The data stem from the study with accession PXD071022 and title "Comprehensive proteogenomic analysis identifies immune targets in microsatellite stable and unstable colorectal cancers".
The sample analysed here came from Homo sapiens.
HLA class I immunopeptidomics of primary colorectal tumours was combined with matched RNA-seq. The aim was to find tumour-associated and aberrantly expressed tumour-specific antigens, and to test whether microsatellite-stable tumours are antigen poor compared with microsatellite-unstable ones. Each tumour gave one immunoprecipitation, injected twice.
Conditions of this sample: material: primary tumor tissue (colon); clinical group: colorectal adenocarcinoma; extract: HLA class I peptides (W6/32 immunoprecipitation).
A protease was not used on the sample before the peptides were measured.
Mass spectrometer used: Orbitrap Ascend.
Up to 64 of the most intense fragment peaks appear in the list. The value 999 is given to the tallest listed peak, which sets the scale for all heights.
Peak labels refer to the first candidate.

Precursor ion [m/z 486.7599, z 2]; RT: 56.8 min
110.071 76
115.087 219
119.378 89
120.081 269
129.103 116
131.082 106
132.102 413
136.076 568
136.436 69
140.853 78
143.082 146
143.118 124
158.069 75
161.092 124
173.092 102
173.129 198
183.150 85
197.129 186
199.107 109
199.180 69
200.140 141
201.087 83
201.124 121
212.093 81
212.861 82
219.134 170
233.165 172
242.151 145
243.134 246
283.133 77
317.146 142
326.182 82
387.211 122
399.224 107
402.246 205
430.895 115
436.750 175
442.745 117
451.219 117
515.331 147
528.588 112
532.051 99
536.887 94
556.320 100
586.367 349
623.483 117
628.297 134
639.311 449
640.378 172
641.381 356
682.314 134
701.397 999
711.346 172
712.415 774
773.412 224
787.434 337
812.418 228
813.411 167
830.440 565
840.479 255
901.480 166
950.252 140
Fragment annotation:
132.102,y1
402.246,y3
515.331,y4
586.367,y5
701.397,y6
830.440,y7
901.480,y8
143.082,b2
813.411,y7-NH3
115.087,a2
Potential peptides:
#1 AAEDAIRNL (firm)
Mods: none
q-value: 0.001
Neutral mass: 971.505 Da
Order not shown by the fragments: R7-N8